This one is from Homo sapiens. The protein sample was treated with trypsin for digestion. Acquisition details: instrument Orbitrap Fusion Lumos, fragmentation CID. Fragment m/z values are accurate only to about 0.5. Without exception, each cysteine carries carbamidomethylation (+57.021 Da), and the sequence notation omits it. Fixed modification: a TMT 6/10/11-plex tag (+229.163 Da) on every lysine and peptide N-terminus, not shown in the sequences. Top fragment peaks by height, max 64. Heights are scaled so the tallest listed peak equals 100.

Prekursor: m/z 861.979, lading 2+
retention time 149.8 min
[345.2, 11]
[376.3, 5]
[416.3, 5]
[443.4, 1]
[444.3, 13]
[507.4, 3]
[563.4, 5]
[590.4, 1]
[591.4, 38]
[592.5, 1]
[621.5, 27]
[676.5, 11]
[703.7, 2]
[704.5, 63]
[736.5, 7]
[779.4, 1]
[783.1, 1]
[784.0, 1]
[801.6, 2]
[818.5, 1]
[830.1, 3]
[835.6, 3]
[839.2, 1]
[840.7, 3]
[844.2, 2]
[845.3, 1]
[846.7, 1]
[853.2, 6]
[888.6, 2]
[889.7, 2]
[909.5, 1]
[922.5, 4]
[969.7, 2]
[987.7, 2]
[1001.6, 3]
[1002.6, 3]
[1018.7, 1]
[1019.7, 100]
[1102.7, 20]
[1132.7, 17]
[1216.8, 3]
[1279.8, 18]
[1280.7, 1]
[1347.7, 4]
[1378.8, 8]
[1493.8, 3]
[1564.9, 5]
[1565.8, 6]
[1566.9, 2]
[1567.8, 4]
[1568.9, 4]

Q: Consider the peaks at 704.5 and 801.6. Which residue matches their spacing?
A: The gap amounts to 97.1; the matching residue is proline (P) at residue mass 97.1.

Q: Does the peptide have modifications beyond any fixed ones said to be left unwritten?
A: None to report.

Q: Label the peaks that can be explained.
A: 376.3: y1 | 507.4: y2 | 621.5: y3 | 736.5: y4 | 835.6: y5 | 922.5: y6 | 1019.7: y7 | 1132.7: y8 | 1279.8: y9 | 1378.8: y10 | 345.2: b1 | 444.3: b2 | 591.4: b3 | 704.5: b4 | 801.6: b5 | 888.6: b6 | 987.7: b7 | 1102.7: b8 | 1216.8: b9 | 1347.7: b10 | 1001.6: y7-H2O | 969.7: b7-H2O | 416.3: a2 | 563.4: a3 | 676.5: a4 | 853.2: prec-H2O^2 | 592.5: b3 iso1 | 1280.7: y9 iso1

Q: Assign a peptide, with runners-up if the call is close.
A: {"DVFLPSVDNMK": "99%"}

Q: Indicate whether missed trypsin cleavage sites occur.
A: None.